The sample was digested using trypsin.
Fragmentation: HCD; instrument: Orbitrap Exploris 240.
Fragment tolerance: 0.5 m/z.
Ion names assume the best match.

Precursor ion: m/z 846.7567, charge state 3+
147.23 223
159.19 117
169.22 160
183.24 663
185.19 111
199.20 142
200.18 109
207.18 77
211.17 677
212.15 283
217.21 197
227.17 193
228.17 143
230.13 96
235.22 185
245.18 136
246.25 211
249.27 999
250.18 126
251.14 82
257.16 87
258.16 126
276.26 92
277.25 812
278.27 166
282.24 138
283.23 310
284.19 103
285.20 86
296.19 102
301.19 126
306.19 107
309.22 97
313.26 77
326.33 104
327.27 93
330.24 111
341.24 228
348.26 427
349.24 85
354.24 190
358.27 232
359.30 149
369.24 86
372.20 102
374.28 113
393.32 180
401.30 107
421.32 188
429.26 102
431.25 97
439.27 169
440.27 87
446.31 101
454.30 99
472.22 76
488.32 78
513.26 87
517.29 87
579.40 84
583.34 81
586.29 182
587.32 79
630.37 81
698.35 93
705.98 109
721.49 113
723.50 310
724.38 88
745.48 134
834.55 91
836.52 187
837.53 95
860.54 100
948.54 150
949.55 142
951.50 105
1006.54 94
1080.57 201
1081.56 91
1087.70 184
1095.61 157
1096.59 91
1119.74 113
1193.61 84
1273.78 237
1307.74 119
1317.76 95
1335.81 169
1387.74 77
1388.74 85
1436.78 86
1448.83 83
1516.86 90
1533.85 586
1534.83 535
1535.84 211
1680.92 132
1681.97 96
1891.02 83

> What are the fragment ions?
147.23 -> y1, 249.27 -> a2, 276.26 -> y2, 277.25 -> b2, 330.24 -> b3-18, 348.26 -> b3, 401.30 -> b4-18, 421.32 -> y3-18, 439.27 -> y3, 586.29 -> y4, 587.32 -> y4+i, 630.37 -> b7-18, 723.50 -> y5, 724.38 -> y5+i, 745.48 -> b8, 836.52 -> y6, 837.53 -> y6+i, 951.50 -> y7, 1080.57 -> y8, 1081.56 -> y8+i, 1193.61 -> y9, 1307.74 -> y10, 1436.78 -> y11, 1533.85 -> y12, 1534.83 -> y12+i, 1680.92 -> y13, 1681.97 -> y13+i, 1891.02 -> y15

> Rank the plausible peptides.
IYAAGTAPIFPENIEDLHFYEK
P(correct): 99%

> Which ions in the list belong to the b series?
b2, b3 and b8.

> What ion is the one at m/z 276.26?
m/z: 276.26 | Ion: y2 | Description: the last 2 residues (EK), charge 1+